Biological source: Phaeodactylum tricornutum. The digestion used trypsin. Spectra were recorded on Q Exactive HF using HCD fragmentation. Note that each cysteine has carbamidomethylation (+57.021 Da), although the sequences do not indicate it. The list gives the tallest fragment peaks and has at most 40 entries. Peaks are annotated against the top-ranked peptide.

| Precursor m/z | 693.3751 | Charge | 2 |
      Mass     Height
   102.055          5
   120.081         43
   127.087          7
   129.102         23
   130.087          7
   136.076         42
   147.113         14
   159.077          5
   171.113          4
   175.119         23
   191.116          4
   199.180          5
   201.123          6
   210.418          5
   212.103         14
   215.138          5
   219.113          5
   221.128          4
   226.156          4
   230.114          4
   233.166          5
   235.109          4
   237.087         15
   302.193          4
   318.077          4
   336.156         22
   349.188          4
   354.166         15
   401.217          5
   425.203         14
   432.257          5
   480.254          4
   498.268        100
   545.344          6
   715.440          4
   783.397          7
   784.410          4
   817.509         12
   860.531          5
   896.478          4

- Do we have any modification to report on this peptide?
  Modifications to report: none.

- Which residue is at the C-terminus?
  Arginine, written R.

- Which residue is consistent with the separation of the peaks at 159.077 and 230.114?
  The difference is 71.037, which corresponds to alanine (A), residue mass 71.037.

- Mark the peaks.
  175.119 (y1 +R), 401.217 (y3 +PE), 498.268 (y4 +P), 783.397 (y7 +GID), 896.478 (y8 +L), 159.077 (b2 +AS), 230.114 (b3 +A), 480.254 (y4-H2O), 212.103 (b3-H2O), 171.113 (int. LG), 191.116 (int. AF-CO), 219.113 (int. AF), 102.055 (Imm-E), 120.081 (Imm-F)

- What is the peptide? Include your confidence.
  {"ASAFLLGIDPPER": 0.99}

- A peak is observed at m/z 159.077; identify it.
  The signal at m/z 159.077 is annotated b2: the first 2 residues (AS), charge 1+.

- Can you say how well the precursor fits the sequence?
  The computed m/z is 693.3748; the error is therefore +0.4 ppm.

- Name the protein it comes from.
  Uncharacterized protein (PTTT1_LOCUS26012, A0A8J9X435), residues 47 to 59.